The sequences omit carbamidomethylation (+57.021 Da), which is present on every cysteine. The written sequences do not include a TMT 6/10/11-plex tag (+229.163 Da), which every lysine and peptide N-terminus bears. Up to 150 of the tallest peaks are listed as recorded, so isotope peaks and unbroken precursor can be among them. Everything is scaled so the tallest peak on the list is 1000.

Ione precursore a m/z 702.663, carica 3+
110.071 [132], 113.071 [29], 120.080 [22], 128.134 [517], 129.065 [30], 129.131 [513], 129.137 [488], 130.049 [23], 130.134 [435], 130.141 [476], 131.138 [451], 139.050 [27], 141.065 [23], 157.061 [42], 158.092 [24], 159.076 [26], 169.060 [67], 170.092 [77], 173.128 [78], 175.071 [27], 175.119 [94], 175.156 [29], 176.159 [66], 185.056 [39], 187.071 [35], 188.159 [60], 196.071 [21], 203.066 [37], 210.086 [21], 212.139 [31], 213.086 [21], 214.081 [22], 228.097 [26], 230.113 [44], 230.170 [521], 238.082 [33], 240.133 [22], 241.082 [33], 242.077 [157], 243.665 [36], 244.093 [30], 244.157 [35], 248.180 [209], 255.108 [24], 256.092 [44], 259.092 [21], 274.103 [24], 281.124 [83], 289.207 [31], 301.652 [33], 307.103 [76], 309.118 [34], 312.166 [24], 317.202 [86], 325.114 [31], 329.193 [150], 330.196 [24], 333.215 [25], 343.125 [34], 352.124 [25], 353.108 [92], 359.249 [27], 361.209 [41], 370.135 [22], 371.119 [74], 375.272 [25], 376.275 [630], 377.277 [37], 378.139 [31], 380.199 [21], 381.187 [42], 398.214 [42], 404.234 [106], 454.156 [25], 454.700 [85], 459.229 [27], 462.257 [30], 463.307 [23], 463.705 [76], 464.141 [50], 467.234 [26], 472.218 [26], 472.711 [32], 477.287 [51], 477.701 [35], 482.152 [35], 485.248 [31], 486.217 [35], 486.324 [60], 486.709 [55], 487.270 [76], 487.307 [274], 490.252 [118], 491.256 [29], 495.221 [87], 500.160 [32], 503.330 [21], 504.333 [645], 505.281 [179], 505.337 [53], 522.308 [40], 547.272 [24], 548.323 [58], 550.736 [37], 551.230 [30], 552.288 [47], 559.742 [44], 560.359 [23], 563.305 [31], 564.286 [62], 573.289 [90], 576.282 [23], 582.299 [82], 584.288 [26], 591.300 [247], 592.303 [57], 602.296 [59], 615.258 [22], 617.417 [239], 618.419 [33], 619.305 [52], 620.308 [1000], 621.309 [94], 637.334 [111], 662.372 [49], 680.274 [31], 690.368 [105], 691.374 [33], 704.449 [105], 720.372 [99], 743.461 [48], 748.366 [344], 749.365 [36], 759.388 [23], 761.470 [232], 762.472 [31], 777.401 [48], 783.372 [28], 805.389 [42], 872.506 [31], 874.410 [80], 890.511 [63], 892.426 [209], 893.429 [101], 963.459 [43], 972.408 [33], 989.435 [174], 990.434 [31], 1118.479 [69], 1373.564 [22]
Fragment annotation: 128.134 -> reporter ion; 129.131 -> reporter ion; 129.137 -> reporter ion; 130.134 -> reporter ion; 130.141 -> reporter ion; 131.138 -> reporter ion; 159.076 -> int EG-CO; 169.060 -> int EG-H2O; 187.071 -> int EG; 230.170 -> whole tag; 241.082 -> int EE-H2O; 244.093 -> int DQ; 244.157 -> y2-NH3^2+; 256.092 -> int EGS-H2O; 259.092 -> int EE; 274.103 -> int EGS; 289.207 -> a1; 317.202 -> b1; 359.249 -> y1-NH3; 376.275 -> y1; 377.277 -> y1 M+1; 404.234 -> b2; 477.287 -> a3; 486.324 -> y2-H2O; 487.270 -> b3-H2O; 487.307 -> y2-NH3; 504.333 -> y2; 505.281 -> b3; 505.337 -> y2 M+1; 602.296 -> b4-H2O; 617.417 -> y3; 618.419 -> y3 M+1; 620.308 -> b4; 621.309 -> b4 M+1; 704.449 -> y4; 720.372 -> a5; 743.461 -> y5-H2O; 748.366 -> b5; 749.365 -> b5 M+1; 761.470 -> y5; 762.472 -> y5 M+1; 805.389 -> b6; 872.506 -> y6-H2O; 874.410 -> b7-H3PO4; 890.511 -> y6; 989.435 -> b8-H3PO4; 990.434 -> b8-H3PO4 M+1; 1118.479 -> b9-H3PO4
Top hit: SSTDQGS(+79.97)DEEGSLQK
Match confidence: 99%
Elemental formula: C76[13C]8H139N20[15N]2O38P | Intensity explained: 63% | Bonds covered: 12 of 14 | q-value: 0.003 | Cleavage: one end was not made by the enzyme | Order not shown by the fragments: S7-E9

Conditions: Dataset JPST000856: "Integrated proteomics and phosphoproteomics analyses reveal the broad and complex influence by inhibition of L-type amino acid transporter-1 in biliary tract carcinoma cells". The sample is from Homo sapiens. Experimental condition: strain: KKU-213; material: biliary tract cancer cells; extract: IMAC phosphopeptide enrichment. Proteolytic enzyme: trypsin. Spectra were acquired on Q Exactive.